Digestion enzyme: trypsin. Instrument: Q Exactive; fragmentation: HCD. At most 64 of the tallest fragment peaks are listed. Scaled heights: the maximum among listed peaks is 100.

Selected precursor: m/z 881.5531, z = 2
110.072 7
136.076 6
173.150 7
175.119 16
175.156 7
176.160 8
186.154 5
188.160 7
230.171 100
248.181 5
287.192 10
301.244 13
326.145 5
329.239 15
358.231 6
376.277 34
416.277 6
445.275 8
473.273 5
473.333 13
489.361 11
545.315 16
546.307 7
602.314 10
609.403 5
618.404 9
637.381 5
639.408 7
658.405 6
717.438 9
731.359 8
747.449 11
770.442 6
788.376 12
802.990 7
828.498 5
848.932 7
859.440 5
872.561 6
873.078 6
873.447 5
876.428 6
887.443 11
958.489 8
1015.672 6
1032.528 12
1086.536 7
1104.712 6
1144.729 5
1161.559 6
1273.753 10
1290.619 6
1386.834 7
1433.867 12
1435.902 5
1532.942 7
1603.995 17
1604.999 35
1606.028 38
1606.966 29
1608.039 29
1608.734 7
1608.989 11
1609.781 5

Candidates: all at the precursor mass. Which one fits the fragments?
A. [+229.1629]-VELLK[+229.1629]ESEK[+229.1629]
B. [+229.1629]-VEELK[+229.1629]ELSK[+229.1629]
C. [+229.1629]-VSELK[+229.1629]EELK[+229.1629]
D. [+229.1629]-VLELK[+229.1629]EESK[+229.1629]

C - [+229.1629]-VSELK[+229.1629]EELK[+229.1629].

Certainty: 99%
Assignments: tag ion 230.17; a1 301.24; b1 329.24; y1 376.28; b2 416.28; y2 489.36; b3 545.32; y6 2+ 609.40; y3 618.40; b7 2+ 637.38; b4 658.41; y8 2+ 717.44; y4 747.45; precursor-H2O 2+ 872.56; b5 1015.67; y5 1104.71; b7 1273.75; b8 1386.83; y8 1433.87